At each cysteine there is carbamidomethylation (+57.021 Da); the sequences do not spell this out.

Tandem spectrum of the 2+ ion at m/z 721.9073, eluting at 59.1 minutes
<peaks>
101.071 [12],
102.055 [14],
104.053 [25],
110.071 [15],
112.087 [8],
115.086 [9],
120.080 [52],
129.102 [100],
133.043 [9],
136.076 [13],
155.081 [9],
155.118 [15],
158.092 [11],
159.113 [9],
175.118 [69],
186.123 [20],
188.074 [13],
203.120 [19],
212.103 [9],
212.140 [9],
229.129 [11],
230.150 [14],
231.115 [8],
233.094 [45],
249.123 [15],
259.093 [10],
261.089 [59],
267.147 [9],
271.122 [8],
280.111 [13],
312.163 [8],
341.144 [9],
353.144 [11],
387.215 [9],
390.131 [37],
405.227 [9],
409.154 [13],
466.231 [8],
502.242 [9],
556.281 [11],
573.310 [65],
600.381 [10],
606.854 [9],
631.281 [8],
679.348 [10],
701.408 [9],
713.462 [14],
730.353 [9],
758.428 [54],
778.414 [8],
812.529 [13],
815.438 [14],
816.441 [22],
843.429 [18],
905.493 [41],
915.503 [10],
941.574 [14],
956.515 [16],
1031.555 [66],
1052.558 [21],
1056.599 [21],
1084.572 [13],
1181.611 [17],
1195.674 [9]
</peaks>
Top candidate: VMRDEVLLQLAR - 99%
Modified residues: none
Theoretical neutral mass: 1441.8075 Da
Precursor mass error: -5.2 ppm
Cleavages seen: 9 of 11
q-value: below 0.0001
Protein match: Ribonuclease D (rnd, A0A0K2GC38)
Residues: 244-255
Observed mass: 1441.800 Da
Residues whose order the peaks leave open: V1-M2, L10-A11
Ions assigned:
<peaks>
101.071 [12] (Imm-Q),
102.055 [14] (Imm-E),
104.053 [25] (Imm-M),
110.071 [15] (unknown),
112.087 [8] (Imm-R-NH3),
115.086 [9] (unknown),
120.080 [52] (unknown),
129.102 [100] (unknown),
133.043 [9] (unknown),
136.076 [13] (unknown),
155.081 [9] (unknown),
155.118 [15] (unknown),
158.092 [11] (y1-NH3),
159.113 [9] (unknown),
175.118 [69] (y1),
186.123 [20] (unknown),
188.074 [13] (unknown),
203.120 [19] (a2),
212.103 [9] (unknown),
212.140 [9] (unknown),
229.129 [11] (y2-NH3),
230.150 [14] (unknown),
231.115 [8] (b2),
233.094 [45] (unknown),
249.123 [15] (unknown),
259.093 [10] (unknown),
261.089 [59] (unknown),
267.147 [9] (unknown),
271.122 [8] (unknown),
280.111 [13] (unknown),
312.163 [8] (unknown),
341.144 [9] (unknown),
353.144 [11] (unknown),
387.215 [9] (b3),
390.131 [37] (unknown),
405.227 [9] (unknown),
409.154 [13] (unknown),
466.231 [8] (unknown),
502.242 [9] (b4),
556.281 [11] (unknown),
573.310 [65] (unknown),
600.381 [10] (y5),
606.854 [9] (y10 2+),
631.281 [8] (b5),
679.348 [10] (unknown),
701.408 [9] (unknown),
713.462 [14] (y6),
730.353 [9] (b6),
758.428 [54] (unknown),
778.414 [8] (unknown),
812.529 [13] (y7),
815.438 [14] (a7),
816.441 [22] (unknown),
843.429 [18] (b7),
905.493 [41] (unknown),
915.503 [10] (unknown),
941.574 [14] (y8),
956.515 [16] (b8),
1031.555 [66] (unknown),
1052.558 [21] (unknown),
1056.599 [21] (y9),
1084.572 [13] (b9),
1181.611 [17] (unknown),
1195.674 [9] (y10-NH3)
</peaks>
Likely interfering peptide: MEEFFGKPFGPR/2 at m/z 721.34, with 261.089 [b2], 390.131 [b3], 573.310 [y5], 701.408 [y6], 758.428 [y7], 905.493 [y8], 1052.558 [y9], 1181.611 [y10]

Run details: In terms of species, the sample is from Nitrospira moscoviensis. The sample: run type: fraction series; strain: M-1; genome: NZ_CP011801.1; material: cells; medium: NOB mineral salts medium with nitrite; setting: membrane bioreactor, steady state; extract: soluble protein fraction, high pH reversed-phase fractionated; fraction: high pH fraction 6. Digestion of the proteins employed trypsin. The instrument was Q Exactive.